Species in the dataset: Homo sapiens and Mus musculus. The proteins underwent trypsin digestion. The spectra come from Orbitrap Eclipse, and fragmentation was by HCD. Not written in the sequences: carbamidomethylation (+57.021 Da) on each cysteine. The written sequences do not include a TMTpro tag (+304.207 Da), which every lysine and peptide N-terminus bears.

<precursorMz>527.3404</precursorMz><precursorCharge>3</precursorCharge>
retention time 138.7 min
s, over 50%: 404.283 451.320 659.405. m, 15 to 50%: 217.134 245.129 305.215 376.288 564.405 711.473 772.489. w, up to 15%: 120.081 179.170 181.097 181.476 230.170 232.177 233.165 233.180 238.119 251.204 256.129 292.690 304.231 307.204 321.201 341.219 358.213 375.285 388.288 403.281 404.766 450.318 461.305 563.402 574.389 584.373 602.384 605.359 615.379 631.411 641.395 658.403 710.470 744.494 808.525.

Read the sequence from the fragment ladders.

The neutral mass is 1578.999 Da for the 3+ precursor at m/z 527.3404.

Take water plus a proton (19.018) as the start and read the y series from the C-terminus:
y1 451.320: +432.302 = K(+304.21)
y2 564.405: +113.085 = L/I
y3 711.473: +147.068 = F
y4 808.525: +97.052 = P
Mass difference, last y ion to MH+: 771.48 = an unresolved gap

For the b series, read from the N-terminus and start from a proton (1.007):
b1 404.283: +403.276 = V with the terminal +304.21
b3 602.384: +198.101 = a gap, perhaps P + T
b4 659.405: +57.021 = G
b5 772.489: +113.084 = L/I

From these steps alone: V{198.101}GLPFLK. Leu and Ile weigh the same, so both are written L.

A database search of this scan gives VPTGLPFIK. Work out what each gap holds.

198.101 = PT (calculated 198.100)
The whole peptide comes to 1578.999 Da, against 1578.999 measured.

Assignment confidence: confident, 99%
Annotation: 120.081: Imm-F, 217.134: int. PF-CO, 238.119: int. PTG-H2O, 245.129: int. PF, 256.129: int. PTG, 305.215: tag ion, 358.213: int. LPF, 376.288: a1, 404.283: b1, 404.766: y4++, 451.320: y1, 461.305: y5++, 564.405: y2, 574.389: a3, 584.373: b3-H2O, 602.384: b3, 631.411: a4, 641.395: b4-H2O, 659.405: b4, 711.473: y3, 744.494: a5, 772.489: b5, 808.525: y4